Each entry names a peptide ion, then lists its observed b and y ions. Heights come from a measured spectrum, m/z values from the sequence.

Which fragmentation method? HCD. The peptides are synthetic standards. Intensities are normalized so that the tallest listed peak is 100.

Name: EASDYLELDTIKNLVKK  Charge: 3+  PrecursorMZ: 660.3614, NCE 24
<pre>
147.113=3 <y1>
201.087=10 <b2>
275.208=2 <y2>
288.119=1 <b3>
403.146=1 <b4>
472.319=3 <y8(2+)>
529.832=7 <y9(2+)>
586.374=22 <y10(2+)>
601.403=1 <y5>
650.895=79 <y11(2+)>
707.437=100 <y12(2+)>
788.969=44 <y13(2+)>
846.483=18 <y14(2+)>
889.999=35 <y15(2+)>
925.517=4 <y16(2+)>
</pre>

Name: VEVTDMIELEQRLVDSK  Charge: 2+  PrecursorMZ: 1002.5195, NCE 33
<pre>
147.113=10 <y1>
229.118=100 <b2>
234.145=68 <y2>
328.187=24 <b3>
349.172=26 <y3>
429.234=6 <b4>
448.240=9 <y4>
544.261=20 <b5>
561.324=7 <y5>
665.372=1 <y11(2+)>
675.302=13 <b6>
717.425=10 <y6>
730.893=9 <y12(2+)>
788.386=12 <b7>
838.930=15 <y14(2+)>
845.484=27 <y7>
888.464=16 <y15(2+)>
917.428=5 <b8>
952.985=6 <y16(2+)>
974.527=28 <y8>
1030.513=2 <b9>
1087.611=32 <y9>
1216.653=57 <y10>
1329.737=30 <y11>
1443.715=10 <b12>
1460.778=12 <y12>
1556.799=4 <b13>
1575.805=11 <y13>
1655.867=4 <b14>
1676.852=12 <y14>
1770.894=9 <b15>
</pre>

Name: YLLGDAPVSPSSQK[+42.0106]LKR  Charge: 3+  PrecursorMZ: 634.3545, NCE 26
<pre>
175.119=1 <y1>
277.155=28 <b2>
390.239=2 <b3>
493.293=3 <y8(2+)>
536.809=6 <y9(2+)>
633.324=1 <b6>
634.870=40 <y11(2+)>
670.388=22 <y12(2+)>
727.902=10 <y13(2+)>
756.412=61 <y14(2+)>
812.954=100 <y15(2+)>
869.497=6 <y16(2+)>
985.579=9 <y8>
1072.611=6 <y9>
1171.679=1 <y10>
1268.732=3 <y11>
</pre>

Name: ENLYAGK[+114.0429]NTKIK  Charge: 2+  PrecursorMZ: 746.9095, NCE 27
<pre>
147.113=15 <y1>
244.093=58 <b2>
260.197=16 <y2>
357.177=48 <b3>
388.292=6 <y3>
451.775=3 <y7(2+)>
487.293=7 <y8(2+)>
489.340=7 <y4>
520.240=12 <b4>
568.825=26 <y9(2+)>
591.277=7 <b5>
603.382=14 <y5>
617.315=1 <b10(2+)>
625.367=34 <y10(2+)>
648.299=2 <b6>
673.857=9 <b11(2+)>
682.388=18 <y11(2+)>
845.520=9 <y6>
890.437=5 <b7>
902.542=72 <y7>
973.579=100 <y8>
1004.480=3 <b8>
1105.527=4 <b9>
1136.642=65 <y9>
1233.622=4 <b10>
1249.726=12 <y10>
1346.706=9 <b11>
</pre>

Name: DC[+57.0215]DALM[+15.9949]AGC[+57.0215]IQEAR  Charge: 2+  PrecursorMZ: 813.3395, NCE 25
<pre>
175.119=15 <y1>
246.156=24 <y2>
276.065=26 <b2>
375.199=28 <y3>
391.092=56 <b3>
462.129=79 <b4>
503.257=41 <y4>
526.237=7 <y9(2+)>
575.213=43 <b5>
582.779=11 <y10(2+)>
616.341=19 <y5>
618.297=4 <y11(2+)>
675.811=5 <y12(2+)>
722.248=33 <b6>
755.826=3 <y13(2+)>
776.372=22 <y6>
793.286=24 <b7>
833.393=100 <y7>
850.307=6 <b8>
904.431=99 <y8>
1010.338=6 <b9>
1051.466=93 <y9>
1123.422=6 <b10>
1164.550=36 <y10>
1235.587=12 <y11>
1251.480=3 <b11>
1350.614=12 <y12>
1380.523=3 <b12>
1451.560=2 <b13>
</pre>

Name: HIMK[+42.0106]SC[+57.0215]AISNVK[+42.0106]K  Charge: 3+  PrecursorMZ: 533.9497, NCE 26
<pre>
147.113=6 <y1>
251.150=4 <b2>
276.652=15 <b4(2+)>
309.184=3 <y5(2+)>
317.218=13 <y2>
320.168=13 <b5(2+)>
365.727=7 <y6(2+)>
382.191=3 <b3>
400.183=9 <b6(2+)>
401.245=1 <y7(2+)>
416.287=7 <y3>
435.702=10 <b7(2+)>
481.260=3 <y8(2+)>
492.244=2 <b8(2+)>
524.776=9 <y9(2+)>
530.330=15 <y4>
535.760=4 <b9(2+)>
552.296=19 <b4>
617.362=100 <y5>
639.328=17 <b5>
642.315=3 <b11(2+)>
730.446=43 <y6>
799.359=15 <b6>
801.483=22 <y7>
870.396=50 <b7>
961.514=4 <y8>
983.480=5 <b8>
1048.546=2 <y9>
1283.624=1 <b11>
</pre>

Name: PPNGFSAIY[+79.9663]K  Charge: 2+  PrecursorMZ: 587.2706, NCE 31
<pre>
147.113=29 <y1>
195.113=6 <b2>
309.156=9 <b3>
366.177=4 <b4>
390.142=86 <y2>
490.218=1 <y8(2+)>
503.227=20 <y3>
513.246=8 <b5>
538.744=100 <y9(2+)>
574.264=19 <y4>
600.278=7 <b6>
661.296=30 <y5>
671.315=31 <b7>
784.399=47 <b8>
808.364=9 <y6>
865.386=31 <y7>
979.428=26 <y8>
1027.428=13 <b9>
1076.481=40 <y9>
</pre>